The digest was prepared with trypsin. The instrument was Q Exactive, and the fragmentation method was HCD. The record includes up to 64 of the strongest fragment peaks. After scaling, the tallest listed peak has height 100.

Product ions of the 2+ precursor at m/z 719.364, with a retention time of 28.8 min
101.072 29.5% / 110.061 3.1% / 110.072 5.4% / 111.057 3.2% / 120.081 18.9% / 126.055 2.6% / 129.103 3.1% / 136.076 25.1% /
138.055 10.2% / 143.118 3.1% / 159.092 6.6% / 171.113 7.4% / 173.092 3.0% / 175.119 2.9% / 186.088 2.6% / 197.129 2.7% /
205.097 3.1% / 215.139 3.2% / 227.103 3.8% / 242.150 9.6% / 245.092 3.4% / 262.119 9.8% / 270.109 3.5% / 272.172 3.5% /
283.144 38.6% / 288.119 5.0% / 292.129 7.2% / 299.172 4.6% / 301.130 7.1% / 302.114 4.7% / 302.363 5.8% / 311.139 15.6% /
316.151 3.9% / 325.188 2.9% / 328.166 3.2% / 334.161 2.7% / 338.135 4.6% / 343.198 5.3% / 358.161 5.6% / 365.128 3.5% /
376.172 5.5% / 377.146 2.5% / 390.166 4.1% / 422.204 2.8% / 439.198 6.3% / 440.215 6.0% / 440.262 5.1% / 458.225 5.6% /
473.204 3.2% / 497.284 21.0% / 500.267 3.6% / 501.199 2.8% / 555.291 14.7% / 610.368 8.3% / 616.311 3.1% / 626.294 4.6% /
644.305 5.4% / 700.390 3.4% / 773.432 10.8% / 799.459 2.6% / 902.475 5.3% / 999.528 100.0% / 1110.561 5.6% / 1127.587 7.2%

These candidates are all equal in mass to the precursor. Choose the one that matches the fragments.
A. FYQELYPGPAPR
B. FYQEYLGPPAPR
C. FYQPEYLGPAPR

Which one? C, FYQPEYLGPAPR. Matched fragment ions of the b and y series: 9 for A, 8 for B and 12 for C.

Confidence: near certain
Ions assigned: imm Q at 101.072 | imm F at 120.081 | imm Y at 136.076 | internal-LG-CO at 143.118 | internal-LG at 171.113 | y1 at 175.119 | internal-PE at 227.103 | y2 at 272.172 | a2 at 283.144 | internal-YQ at 292.129 | b2 at 311.139 | internal-PEY at 390.166 | b3 at 439.198 | y4 at 440.262 | y5 at 497.284 | y9(2+) at 500.267 | y10-H2O(2+) at 555.291 | y6 at 610.368 | y7 at 773.432 | y8 at 902.475 | y9 at 999.528 | y10-NH3 at 1110.561 | y10 at 1127.587